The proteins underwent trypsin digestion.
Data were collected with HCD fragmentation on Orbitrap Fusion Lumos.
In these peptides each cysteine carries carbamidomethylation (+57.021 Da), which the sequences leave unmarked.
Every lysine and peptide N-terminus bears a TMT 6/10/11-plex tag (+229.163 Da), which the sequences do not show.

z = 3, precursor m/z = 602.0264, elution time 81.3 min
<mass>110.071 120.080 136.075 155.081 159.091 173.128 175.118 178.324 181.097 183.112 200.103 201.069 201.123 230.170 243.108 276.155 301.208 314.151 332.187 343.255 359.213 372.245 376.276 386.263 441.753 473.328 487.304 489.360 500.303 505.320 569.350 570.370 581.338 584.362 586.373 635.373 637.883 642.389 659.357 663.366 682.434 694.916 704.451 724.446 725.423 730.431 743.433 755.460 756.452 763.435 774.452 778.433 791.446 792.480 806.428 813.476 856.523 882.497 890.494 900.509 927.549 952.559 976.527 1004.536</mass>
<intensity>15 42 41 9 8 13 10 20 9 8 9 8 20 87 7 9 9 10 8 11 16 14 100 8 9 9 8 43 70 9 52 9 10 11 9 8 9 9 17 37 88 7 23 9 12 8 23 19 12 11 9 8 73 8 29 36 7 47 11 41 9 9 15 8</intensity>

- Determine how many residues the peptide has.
  Its length is 12 residues.

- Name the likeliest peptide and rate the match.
  EPLLMSISTNLK
Match confidence: 99%

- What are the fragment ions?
  y1 +K = 376.276, y2 +L = 489.360, y4 +TN = 704.451, b1 +E = 359.213, b3 +PL = 569.350, b4 +L = 682.434, b5 +M = 813.476, b6 +S = 900.509, y3-NH3 = 586.373, y5-NH3 = 774.452, b6-H2O = 882.497, cleaved tag = 230.170

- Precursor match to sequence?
  The theoretical m/z is 602.0267, which gives an error of -0.4 ppm.

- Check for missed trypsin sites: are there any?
  No missed sites.